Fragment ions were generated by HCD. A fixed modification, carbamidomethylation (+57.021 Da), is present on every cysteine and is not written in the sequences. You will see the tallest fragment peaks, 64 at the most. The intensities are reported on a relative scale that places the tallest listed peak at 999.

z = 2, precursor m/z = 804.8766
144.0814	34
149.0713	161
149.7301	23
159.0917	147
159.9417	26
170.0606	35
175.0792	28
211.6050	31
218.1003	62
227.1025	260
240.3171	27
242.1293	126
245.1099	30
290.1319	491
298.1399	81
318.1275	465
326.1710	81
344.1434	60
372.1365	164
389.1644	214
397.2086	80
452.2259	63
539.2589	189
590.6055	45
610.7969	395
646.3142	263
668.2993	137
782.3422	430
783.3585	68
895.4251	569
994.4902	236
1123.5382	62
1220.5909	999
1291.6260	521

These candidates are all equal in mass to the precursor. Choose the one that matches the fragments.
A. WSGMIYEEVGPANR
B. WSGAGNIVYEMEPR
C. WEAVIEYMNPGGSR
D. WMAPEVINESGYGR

Choice D (WMAPEVINESGYGR). Totals of matched b and y ions: 0 for A, 0 for B, 1 for C and 13 for D.

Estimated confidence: 0.99
Explained peaks:
159.0917 → Imm-W
227.1025 → internal PE
290.1319 → a2
298.1399 → internal APE
318.1275 → b2
326.1710 → internal PEV
389.1644 → b3
397.2086 → internal APEV
452.2259 → y4
539.2589 → y5
610.7969 → y11++
646.3142 → y12++
668.2993 → y6
782.3422 → y7
895.4251 → y8
994.4902 → y9
1123.5382 → y10
1220.5909 → y11
1291.6260 → y12